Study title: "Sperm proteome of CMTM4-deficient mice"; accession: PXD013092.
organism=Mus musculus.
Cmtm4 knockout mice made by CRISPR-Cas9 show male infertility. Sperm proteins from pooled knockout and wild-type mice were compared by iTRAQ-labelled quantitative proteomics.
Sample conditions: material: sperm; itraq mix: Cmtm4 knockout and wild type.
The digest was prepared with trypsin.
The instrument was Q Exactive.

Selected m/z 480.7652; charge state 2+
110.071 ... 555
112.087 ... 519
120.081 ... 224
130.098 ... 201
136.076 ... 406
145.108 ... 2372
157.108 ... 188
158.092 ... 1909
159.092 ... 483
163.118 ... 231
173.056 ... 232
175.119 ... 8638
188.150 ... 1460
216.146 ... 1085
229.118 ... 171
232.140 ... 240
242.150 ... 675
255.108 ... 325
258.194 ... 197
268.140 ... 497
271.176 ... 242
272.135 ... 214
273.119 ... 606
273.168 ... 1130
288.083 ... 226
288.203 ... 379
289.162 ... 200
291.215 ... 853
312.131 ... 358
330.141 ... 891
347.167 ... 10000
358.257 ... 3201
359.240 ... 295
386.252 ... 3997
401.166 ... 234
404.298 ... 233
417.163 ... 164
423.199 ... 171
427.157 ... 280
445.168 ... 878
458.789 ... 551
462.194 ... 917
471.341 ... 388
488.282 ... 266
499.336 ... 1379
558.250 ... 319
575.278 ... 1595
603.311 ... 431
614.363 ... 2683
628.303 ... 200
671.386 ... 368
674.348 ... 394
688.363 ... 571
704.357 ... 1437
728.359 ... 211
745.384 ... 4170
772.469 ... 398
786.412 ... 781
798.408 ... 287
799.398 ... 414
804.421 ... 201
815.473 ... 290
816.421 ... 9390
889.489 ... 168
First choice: (+144.10)-AGLLDGDR - 99%
Mods: an iTRAQ 4-plex tag on the N-terminus
Formula: C37[13C]3H69N12[15N]O14
Calculated monoisotopic mass: 959.5158 Da
Cleavages seen: 7 of 7
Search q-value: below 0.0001
Precursor neutral mass: 959.516 Da
Order not fixed by the main ion series: none
Assignments: 175.119 [y_1] | 347.167 [y_3] | 462.194 [y_4] | 575.278 [y_5] | 688.363 [y_6] | 745.384 [y_7] | 216.146 [b_1] | 273.168 [b_2] | 386.252 [b_3] | 499.336 [b_4] | 614.363 [b_5] | 671.386 [b_6] | 786.412 [b_7] | 157.108 [y_1-H2O] | 158.092 [y_1-NH3] | 272.135 [y_2-H2O] | 273.119 [y_2-NH3] | 330.141 [y_3-NH3] | 445.168 [y_4-NH3] | 558.250 [y_5-NH3] | 728.359 [y_7-NH3] | 188.150 [a_1] | 358.257 [a_3] | 471.341 [a_4] | 173.056 [int(DG)] | 229.118 [int(LD)] | 288.083 [int(DGD)] | 401.166 [int(LDGD)] | 112.087 [immonium R-NH3] | 145.108 [cleaved tag]